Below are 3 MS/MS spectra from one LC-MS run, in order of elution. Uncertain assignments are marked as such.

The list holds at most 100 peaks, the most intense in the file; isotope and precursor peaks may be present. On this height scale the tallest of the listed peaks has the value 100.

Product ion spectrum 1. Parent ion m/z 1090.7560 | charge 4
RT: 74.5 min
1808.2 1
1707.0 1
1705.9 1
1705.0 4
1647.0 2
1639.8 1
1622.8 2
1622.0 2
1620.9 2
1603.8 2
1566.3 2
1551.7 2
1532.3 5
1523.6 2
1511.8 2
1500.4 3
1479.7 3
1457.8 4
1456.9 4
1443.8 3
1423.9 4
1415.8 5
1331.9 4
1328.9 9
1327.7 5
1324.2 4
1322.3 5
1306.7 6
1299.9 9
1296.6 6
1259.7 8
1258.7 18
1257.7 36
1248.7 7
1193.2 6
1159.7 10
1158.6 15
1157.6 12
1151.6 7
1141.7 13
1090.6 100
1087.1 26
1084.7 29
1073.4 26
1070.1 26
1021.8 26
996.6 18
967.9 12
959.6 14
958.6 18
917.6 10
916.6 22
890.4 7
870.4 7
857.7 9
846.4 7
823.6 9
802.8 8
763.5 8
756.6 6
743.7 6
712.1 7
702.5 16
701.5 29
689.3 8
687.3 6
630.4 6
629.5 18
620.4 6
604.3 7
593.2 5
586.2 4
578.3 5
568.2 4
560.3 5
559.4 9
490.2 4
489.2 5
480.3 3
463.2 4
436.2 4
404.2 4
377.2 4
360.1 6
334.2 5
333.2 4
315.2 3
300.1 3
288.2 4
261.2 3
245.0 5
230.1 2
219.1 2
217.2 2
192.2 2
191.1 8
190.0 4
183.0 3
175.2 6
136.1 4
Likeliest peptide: AFDEDEDDPYVPMRPGVATPLVSSSDYM[Oxidation]PMAPQNVSASKK picked at isotope +2 (80%) / AFDEDEDDPYVPM[Oxidation]RPGVATPLVSSSDYMPMAPQNVSASKK picked at isotope +2 (5%)
The peaks do not settle the modification site.
Annotation for the first candidate:
imm. Y	136.1
a(2)	191.1
y(4)++	217.2
b(2)	219.1
b(3)	334.2
b(4)	463.2
b(5)	578.3
y(12)++	629.5
b(6)-H2O	689.3
y(9)	958.6
y(9) iso1	959.6
b(17)++	967.9
y(29)+++	1021.8
y(32)+++	1141.7
b(21)++	1158.6
y(12)	1257.7
y(12) iso1	1258.7
b(11)	1296.6

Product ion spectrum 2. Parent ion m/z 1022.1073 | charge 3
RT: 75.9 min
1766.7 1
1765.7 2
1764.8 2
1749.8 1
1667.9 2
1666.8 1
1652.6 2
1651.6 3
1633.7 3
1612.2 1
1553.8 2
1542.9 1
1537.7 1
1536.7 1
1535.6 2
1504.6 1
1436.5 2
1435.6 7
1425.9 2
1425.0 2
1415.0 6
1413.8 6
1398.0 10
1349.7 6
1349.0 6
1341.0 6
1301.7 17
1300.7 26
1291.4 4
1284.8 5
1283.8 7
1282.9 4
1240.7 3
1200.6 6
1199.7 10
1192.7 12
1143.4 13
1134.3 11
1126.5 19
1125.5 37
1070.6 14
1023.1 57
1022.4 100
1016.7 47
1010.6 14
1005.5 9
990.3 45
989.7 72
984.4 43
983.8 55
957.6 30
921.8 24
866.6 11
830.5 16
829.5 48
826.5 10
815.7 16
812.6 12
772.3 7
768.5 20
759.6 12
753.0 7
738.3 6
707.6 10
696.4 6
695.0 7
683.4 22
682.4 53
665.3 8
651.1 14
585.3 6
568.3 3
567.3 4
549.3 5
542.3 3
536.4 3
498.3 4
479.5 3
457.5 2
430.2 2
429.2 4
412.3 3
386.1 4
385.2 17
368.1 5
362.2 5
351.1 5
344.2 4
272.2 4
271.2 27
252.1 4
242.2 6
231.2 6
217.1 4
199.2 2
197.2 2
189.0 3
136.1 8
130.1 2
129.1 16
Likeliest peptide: DTYSDRSGSSS[Phospho]PDSEITELKFPSINHD (55%) / DTYSDRS[Phospho]GSSSPDSEITELKFPSINHD (15%) / DTYSDRSGSS[Phospho]SPDSEITELKFPSINHD (15%) / DTYSDRSGS[Phospho]SSPDSEITELKFPSINHD (10%)
The peaks do not settle the modification site.
Annotation for the first candidate:
imm. Y	136.1
b(2)-H2O	199.2
b(2)	217.1
y(2)	271.2
b(3)-H2O	362.2
y(3)-NH3	368.1
y(3)	385.2
y(3) iso1	386.1
y(8)++	479.5
y(4)	498.3
y(5)-H2O	567.3
y(5)	585.3
y(11)++	651.1
y(6)-NH3	665.3
y(6)	682.4
y(6) iso1	683.4
y(12)++	707.6
b(6)	738.3
b(14)-H2O++	753.0
y(13)++	772.3
y(14)++	815.7
b(15)++	826.5
y(7)	829.5
y(7) iso1	830.5
y(16)++	921.8
y(8)	957.6
y(26)+++	983.8
prec-H3PO4+++	989.7
y(9)	1070.6
b(11)-H3PO4	1125.5
b(11)-H3PO4 iso1	1126.5
b(21)-H3PO4++	1143.4
y(10)	1199.7
y(10) iso1	1200.6
b(22)++	1240.7
y(11)	1300.7
y(11) iso1	1301.7
b(25)-H3PO4++	1349.0
b(25)++	1398.0
y(12)	1413.8
y(12) iso1	1415.0
y(25)++	1425.0
b(13)	1435.6
b(13) iso1	1436.5
b(14)-H2O	1504.6
y(13)	1542.9
b(15)-H3PO4	1553.8
b(15)-H2O	1633.7
b(15)	1651.6
b(15) iso1	1652.6
b(16)-H3PO4	1666.8
b(16)-H3PO4 iso1	1667.9
b(16)	1764.8
b(16) iso1	1765.7

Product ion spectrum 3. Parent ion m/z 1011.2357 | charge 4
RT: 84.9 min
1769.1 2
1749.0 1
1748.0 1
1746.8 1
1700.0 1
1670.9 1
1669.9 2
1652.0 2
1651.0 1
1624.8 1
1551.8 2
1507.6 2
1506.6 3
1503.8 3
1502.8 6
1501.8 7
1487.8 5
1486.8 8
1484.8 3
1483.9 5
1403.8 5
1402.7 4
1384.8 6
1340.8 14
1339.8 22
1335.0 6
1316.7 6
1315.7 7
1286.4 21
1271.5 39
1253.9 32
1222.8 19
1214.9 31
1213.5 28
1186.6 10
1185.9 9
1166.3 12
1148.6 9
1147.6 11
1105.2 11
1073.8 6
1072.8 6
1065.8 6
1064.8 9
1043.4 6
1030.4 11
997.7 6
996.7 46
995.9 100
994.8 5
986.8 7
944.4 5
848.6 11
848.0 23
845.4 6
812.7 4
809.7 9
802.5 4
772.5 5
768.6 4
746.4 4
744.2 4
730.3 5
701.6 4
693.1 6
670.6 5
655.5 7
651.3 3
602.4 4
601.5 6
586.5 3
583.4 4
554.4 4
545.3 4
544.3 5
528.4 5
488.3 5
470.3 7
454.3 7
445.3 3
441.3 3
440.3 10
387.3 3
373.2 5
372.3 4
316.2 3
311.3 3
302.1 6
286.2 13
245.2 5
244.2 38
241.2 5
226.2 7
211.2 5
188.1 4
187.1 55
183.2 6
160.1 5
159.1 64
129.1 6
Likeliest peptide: SVVSDLEADDVKGSVPLSSS[Phospho]PPATHFPDETEITNPVPK (85%) / SVVSDLEADDVKGSVPLSS[Phospho]SPPATHFPDETEITNPVPK (10%)
The peaks do not settle the modification site.
Annotation for the first candidate:
y(1)-H2O	129.1
a(2)	159.1
b(2)	187.1
y(2)-H2O	226.2
y(2)	244.2
b(3)	286.2
b(4)	373.2
y(4)	440.3
y(4) iso1	441.3
b(5)-H2O	470.3
b(5)	488.3
y(5)	554.4
b(6)-H2O	583.4
b(6)	601.5
y(6)	655.5
b(7)	730.3
y(7)	768.6
y(22)-H2O+++ or y(22)-NH3+++	809.7
y(18)++	995.9
y(19)-H3PO4++	1030.4
y(20)-H3PO4++	1073.8
y(31)+++	1105.2
y(21)++	1166.3
y(33)+++	1185.9
y(22)-H2O++	1213.5
y(22)++	1222.8
y(23)++	1271.5
y(36)+++ or y(37)-H3PO4+++	1286.4
b(13)	1315.7
b(13) iso1	1316.7
y(12)	1339.8
y(12) iso1	1340.8
b(14)	1402.7
b(14) iso1	1403.8
b(15)-H2O	1483.9
y(13)	1486.8
y(13) iso1	1487.8
b(15)	1501.8
b(15) iso1	1502.8

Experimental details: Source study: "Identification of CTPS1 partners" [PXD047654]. Organism: Homo sapiens. Sample conditions: strain: HEK293T; material: cells; extract: GFP-Trap immunoprecipitate, on-bead tryptic digest. Proteolysis: trypsin. Instrument and fragmentation method: Orbitrap Fusion, HCD. Fragment m/z values are accurate only to about 0.5.